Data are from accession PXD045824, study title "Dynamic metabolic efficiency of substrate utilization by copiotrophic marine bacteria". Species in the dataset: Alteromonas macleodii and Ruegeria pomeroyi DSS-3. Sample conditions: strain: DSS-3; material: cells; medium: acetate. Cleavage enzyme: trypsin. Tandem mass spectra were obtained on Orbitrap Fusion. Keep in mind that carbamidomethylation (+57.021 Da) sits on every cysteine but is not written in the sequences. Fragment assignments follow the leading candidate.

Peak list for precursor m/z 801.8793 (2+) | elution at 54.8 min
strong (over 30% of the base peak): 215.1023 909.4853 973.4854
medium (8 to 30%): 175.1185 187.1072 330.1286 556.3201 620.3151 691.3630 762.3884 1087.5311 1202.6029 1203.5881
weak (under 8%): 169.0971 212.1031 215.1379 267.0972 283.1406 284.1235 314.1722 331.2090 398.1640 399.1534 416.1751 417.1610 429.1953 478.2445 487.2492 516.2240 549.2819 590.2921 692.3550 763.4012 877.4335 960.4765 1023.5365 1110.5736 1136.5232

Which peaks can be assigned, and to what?
175.1185 -> y1 | 187.1072 -> a2 | 212.1031 -> int NP | 215.1023 -> b2 | 283.1406 -> int PNA | 314.1722 -> b3 | 330.1286 -> int DVD | 331.2090 -> y3 | 416.1751 -> int VDSN | 417.1610 -> int DVDS | 429.1953 -> b4 | 478.2445 -> y4 | 487.2492 -> y10^2 | 516.2240 -> b5 | 549.2819 -> y5 | 556.3201 -> y6-CH4SO | 620.3151 -> y6 | 691.3630 -> y7 | 762.3884 -> y8 | 909.4853 -> y10-CH4SO | 973.4854 -> y10 | 1023.5365 -> y11-CH4SO | 1087.5311 -> y11

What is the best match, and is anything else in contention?
VDVDSNPNAAAAM[+15.9949]GVR [firm]

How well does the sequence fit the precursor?
Theoretical m/z = 801.8807, thus error = -1.7 ppm.

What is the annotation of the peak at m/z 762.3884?
The peak at m/z 762.3884 comes from y8, that is, the last 8 residues (AAAAMGVR), charge 1+.

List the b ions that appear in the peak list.
b2, b3, b4 and b5.

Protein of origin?
Thioredoxin (trx, Q5LLP8, Ruegeria pomeroyi), residues 57 to 72.